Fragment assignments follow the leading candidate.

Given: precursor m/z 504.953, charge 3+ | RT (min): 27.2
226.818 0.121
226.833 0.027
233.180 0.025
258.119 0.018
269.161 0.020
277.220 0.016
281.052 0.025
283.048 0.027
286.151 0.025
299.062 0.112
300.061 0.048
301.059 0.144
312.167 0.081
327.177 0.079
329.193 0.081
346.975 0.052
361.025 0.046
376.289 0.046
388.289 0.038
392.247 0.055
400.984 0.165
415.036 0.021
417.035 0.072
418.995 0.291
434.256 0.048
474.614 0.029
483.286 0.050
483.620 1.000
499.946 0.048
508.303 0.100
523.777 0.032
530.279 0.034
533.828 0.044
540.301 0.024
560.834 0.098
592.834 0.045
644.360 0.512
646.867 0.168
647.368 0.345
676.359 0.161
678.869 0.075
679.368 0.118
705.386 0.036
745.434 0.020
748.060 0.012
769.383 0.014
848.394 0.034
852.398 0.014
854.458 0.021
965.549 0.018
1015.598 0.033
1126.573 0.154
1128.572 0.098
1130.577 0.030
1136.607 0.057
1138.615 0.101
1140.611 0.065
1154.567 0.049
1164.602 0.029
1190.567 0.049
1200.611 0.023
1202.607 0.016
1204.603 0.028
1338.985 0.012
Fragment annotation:
329.19  y3
965.55  y6
483.29  y6²⁺
540.30  y8²⁺
434.26  b1
592.83  b6²⁺
312.17  y3-NH3
1015.60  y8-CH4SO
508.30  y8-CH4SO²⁺
483.62  p-CH4SO³⁺
Possible peptides:
  [TMTpro]-EGGGM[Oxidation]K[TMTpro]PGR (confidence 90%)
Modifications: a TMTpro tag on the N-terminus, oxidation on M5 and a TMTpro tag on K6; Molecular formula: C51[13C]14H111N15[15N]4O19S; Calculated monoisotopic mass: 1511.8375 Da; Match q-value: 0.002; Protein's organism: Bdellovibrio bacteriovorus; Neutral mass: 1511.837 Da

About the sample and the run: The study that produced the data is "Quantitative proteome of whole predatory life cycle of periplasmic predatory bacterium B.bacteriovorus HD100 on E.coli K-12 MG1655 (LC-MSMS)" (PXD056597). Species sampled: Bdellovibrio bacteriovorus HD100. Conditions of this sample: strain: HD100 and K-12 MG1655; material: cell pellet; genotype: wild type; medium: Ca/HEPES buffer. Proteins were subjected to digestion with trypsin. Acquisition instrument: Orbitrap Fusion Lumos.